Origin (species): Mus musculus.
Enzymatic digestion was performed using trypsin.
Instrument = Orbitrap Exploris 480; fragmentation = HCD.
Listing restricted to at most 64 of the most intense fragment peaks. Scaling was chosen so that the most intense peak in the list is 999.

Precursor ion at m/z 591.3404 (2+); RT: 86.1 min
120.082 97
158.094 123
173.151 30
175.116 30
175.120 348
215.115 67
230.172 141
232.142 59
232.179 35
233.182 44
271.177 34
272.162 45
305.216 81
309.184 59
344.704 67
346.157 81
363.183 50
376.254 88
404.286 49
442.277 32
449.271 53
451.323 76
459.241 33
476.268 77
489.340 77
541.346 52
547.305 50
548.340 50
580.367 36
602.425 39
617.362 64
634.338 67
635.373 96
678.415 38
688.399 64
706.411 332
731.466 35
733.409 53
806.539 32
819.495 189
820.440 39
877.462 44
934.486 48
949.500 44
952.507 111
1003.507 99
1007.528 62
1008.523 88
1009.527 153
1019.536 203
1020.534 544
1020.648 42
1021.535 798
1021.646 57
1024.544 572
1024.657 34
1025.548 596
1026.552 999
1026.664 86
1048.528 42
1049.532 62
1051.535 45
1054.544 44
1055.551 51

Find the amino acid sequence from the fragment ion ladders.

The neutral mass of the precursor (m/z 591.3404, 2+) is 1180.666 Da.

With water plus a proton (19.018) as the starting point, the y ladder from the C-terminus reads:
y1 175.120: +156.102 = R
y2 232.142: +57.022 = G
y3 363.183: +131.041 = M
y4 476.268: +113.085 = L/I
y5 547.305: +71.037 = A
y6 634.338: +87.033 = S
y7 733.409: +99.071 = V
y8 820.440: +87.031 = S
End of the y ladder to MH+: 361.23 = G with the terminal +304.21

b ions: N-terminus first, starting mass one proton (1.007):
b2 449.271: +448.264 = perhaps G + S, after taking off the terminal +304.21 (order unknown)
b3 548.340: +99.069 = V
b4 635.373: +87.033 = S
b5 706.411: +71.038 = A
b6 819.495: +113.084 = L/I
Gap from the last b ion to MH+ - H2O: 344.17 = a gap, left open

The matched peptide reads [+304.2071]-GSVSALMGR and has a calculated mass of 1180.656 Da. These steps cannot tell L from I.

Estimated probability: 0.99
Assigned peaks: 175.120: y1, 232.142: y2, 363.183: y3, 476.268: y4, 547.305: y5, 634.338: y6, 733.409: y7, 820.440: y8, 449.271: b2, 548.340: b3, 635.373: b4, 706.411: b5, 819.495: b6, 158.094: y1-NH3, 215.115: y2-NH3, 346.157: y3-NH3, 459.241: y4-NH3, 617.362: b4-H2O, 688.399: b5-H2O, 678.415: a5, 272.162: int SAL, 305.216: intact tag